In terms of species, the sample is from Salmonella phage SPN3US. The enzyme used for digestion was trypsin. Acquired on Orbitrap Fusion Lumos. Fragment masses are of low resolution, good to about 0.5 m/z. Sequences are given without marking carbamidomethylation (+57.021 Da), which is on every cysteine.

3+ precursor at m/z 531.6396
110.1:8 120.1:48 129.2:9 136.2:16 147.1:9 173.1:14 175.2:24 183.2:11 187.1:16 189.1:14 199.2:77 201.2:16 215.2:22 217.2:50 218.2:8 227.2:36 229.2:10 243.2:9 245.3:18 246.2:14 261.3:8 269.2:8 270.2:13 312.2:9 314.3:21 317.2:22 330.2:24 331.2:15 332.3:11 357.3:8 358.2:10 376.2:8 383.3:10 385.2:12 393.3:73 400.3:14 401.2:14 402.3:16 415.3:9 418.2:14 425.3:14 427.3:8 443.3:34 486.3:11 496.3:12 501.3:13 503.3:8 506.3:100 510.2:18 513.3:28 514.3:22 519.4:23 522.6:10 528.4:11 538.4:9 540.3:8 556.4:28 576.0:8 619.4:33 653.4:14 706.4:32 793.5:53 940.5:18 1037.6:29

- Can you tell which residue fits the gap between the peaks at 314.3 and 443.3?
  Delta = 129.0; match: glutamate (E) (residue mass 129.0).

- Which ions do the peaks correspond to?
  175.2 = y1+, 246.2 = y2+, 393.3 = y3+, 506.3 = y4+, 619.4 = y5+, 706.4 = y6+, 793.5 = y7+, 940.5 = y8+, 1037.6 = y9+, 519.4 = y9++, 576.0 = y10++, 227.2 = b2+, 314.3 = b3+, 443.3 = b4+, 556.4 = b5+, 653.4 = b6+, 229.2 = y2-NH3+, 376.2 = y3-NH3+, 425.3 = b4-H2O+, 538.4 = b5-H2O+, 199.2 = a2+, 415.3 = a4+, 528.4 = a5+, 120.1 = imm(F)

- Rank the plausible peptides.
  LISELPFSSLIFAR
Confidence: confident

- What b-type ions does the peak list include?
  b2, b3, b4, b5 and b6.

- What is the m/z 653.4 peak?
  Ion: b6+. m/z: 653.4. Corresponds to the first 6 residues (LISELP), charge 1+.

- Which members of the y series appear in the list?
  y1, y2, y3, y4, y5, y6, y7, y8, y9 and y10.

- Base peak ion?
  The ion at m/z 506.3 is y4+, corresponding to the last 4 residues (IFAR), charge 1+.